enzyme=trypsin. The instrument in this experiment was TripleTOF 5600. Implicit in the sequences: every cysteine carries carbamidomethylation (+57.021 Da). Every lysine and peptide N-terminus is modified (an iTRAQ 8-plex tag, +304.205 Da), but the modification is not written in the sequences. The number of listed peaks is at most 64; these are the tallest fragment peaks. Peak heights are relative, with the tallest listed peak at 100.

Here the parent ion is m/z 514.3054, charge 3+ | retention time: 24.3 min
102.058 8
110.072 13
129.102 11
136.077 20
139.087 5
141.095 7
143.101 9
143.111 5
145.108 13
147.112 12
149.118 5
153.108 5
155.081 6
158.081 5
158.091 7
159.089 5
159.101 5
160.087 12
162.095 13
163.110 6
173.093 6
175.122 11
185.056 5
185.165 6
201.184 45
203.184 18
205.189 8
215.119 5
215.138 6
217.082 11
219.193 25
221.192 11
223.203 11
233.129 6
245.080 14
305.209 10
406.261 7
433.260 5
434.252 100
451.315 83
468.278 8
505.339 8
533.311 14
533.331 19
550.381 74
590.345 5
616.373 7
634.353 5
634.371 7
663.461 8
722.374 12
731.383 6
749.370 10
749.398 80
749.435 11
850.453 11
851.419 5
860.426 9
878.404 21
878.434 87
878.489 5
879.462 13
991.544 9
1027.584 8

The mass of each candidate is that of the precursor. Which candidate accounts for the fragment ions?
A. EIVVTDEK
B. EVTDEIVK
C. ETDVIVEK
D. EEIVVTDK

B. Counting the matched b and y ions gives 2 for A, 9 for B, 3 for C and 3 for D.

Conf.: 99%
Identified fragments: 434.25 is b1, 878.43 is b5, 451.32 is y1, 749.40 is b4, 550.38 is y2, 533.33 is b2, 217.08 is internal TD, 305.21 is whole tag, 860.43 is b5-H2O, 991.54 is b6, 663.46 is y3, 505.34 is a2, 406.26 is a1, 634.37 is b3, 731.38 is b4-H2O